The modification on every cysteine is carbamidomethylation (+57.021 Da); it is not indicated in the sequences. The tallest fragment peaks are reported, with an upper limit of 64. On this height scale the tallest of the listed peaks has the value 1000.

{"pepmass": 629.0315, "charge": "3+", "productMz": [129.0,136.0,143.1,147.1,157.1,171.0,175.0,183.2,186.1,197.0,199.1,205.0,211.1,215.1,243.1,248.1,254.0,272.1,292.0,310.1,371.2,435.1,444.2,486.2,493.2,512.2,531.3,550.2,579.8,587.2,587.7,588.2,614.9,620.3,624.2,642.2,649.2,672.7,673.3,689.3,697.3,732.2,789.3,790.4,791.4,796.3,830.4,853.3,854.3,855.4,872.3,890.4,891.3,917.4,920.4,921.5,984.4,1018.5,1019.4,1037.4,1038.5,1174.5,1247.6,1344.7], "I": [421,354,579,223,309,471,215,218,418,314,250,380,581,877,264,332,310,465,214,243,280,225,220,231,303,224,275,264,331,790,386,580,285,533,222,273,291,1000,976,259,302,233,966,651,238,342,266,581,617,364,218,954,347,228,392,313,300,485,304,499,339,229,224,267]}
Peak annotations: 147.1 y1 +K, 248.1 y2 +T, 531.3 y5 +GLL, 689.3 y7 +TG, 890.4 y10 +GGS, 1037.4 y11 +F, 1247.6 y13 +PI, 624.2 y13²⁺, 1344.7 y14 +P, 672.7 y14²⁺, 243.1 b2 +EL, 649.2 b13²⁺, 129.0 y1-H2O, 872.3 y10-H2O, 620.3 b6-H2O, 830.4 b8-H2O, 215.1 a2, 891.3 y10 isotope, 1038.5 y11 isotope
Match: ELIGKPPIFGGSTGGLLTK (99%)
Mods: none | Molecular formula: C87H145N21O25 | Theoretical neutral mass: 1884.0720 Da | Precursor error: +0.3 ppm | Explained intensity: 31% | Source protein: Photosystem I reaction center subunit II (Tery_3791, Q10Y37) | Position in protein: 4-22 | Taxon: Trichodesmium erythraeum | Measured neutral mass: 1884.073 Da | Order taken from the database: E1-L2, I3-K5, P7-I8, G10-S12, G15-L17

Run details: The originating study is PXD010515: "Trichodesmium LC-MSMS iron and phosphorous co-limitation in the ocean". Sample source (organism): Trichodesmium erythraeum IMS101. Conditions of this sample: strain: IMS101. The digestion used trypsin. Tandem mass spectra were obtained on Orbitrap Fusion. Low-resolution MS/MS; allow 0.5 m/z on fragment masses.